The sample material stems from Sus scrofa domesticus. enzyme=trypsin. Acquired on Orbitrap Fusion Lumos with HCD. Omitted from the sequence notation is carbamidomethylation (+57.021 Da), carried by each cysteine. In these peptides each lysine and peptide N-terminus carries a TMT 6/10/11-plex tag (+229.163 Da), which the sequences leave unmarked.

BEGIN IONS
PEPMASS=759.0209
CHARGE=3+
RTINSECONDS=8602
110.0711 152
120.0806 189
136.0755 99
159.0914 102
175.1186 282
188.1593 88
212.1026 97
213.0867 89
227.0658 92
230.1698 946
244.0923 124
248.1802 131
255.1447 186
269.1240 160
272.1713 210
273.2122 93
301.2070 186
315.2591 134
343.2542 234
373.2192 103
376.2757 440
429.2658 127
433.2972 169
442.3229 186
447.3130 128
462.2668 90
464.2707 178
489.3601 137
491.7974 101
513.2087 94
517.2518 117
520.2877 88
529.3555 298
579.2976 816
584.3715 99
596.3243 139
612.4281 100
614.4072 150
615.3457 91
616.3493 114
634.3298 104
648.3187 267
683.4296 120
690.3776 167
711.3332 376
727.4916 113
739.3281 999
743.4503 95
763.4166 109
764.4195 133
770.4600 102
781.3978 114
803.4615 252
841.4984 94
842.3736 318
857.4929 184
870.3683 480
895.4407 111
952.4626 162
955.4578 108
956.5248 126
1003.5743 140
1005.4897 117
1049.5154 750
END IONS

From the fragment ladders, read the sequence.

Precursor m/z = 759.0209, charge = 3+, neutral mass = 2274.041 Da.

In the y series, reading runs from the C-terminus and begins at water plus a proton (19.018):
y1 175.1186: +156.1008 = R
y2 272.1713: +97.0527 = P
y3 373.2192: +101.0479 = T
y4 520.2877: +147.0685 = F
y5 634.3298: +114.0421 = N
y6 781.3978: +147.0680 = F
y7 895.4407: +114.0429 = N
y8 952.4626: +57.0219 = G
y9 1049.5154: +97.0528 = P
Step from the final y ion to the whole peptide (MH+): 1225.53 = an unassigned stretch

b ions in order from the N-terminus, measured from a proton (1.007):
b1 301.2070: +300.1997 = A with the terminal +229.16
b2 464.2707: +163.0637 = Y
b3 579.2976: +115.0269 = D
b4 739.3281: +160.0305 = C(+57.02)
b5 870.3683: +131.0402 = M

The complement of y 1049.5154 lies 356.17 from b 870.3683: an unassigned stretch

The steps fix AYDCM{356.17}PGNFNFTPR, where a mass stands for residues that they leave open.

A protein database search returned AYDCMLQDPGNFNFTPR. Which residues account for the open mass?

356.17: LQD, 356.170 by calculation
The whole peptide comes to 2274.040 Da, against 2274.041 measured.

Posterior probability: 99%
Peak annotations: b(4) at 739.3281 | cleaved tag at 230.1698 | b(3) at 579.2976 | y(9) at 1049.5154 | b(5) at 870.3683 | a(4) at 711.3332 | a(5) at 842.3736 | y(1) at 175.1186 | y(2) at 272.1713 | imm F at 120.0806 | y(2)-17 at 255.1447 | b(1) at 301.2070 | b(2) at 464.2707 | y(8) at 952.4626 | int. PGN at 269.1240 | y(6) at 781.3978 | y(7) at 895.4407 | y(5) at 634.3298 | y(3) at 373.2192 | imm Y at 136.0755 | a(1) at 273.2122 | y(4) at 520.2877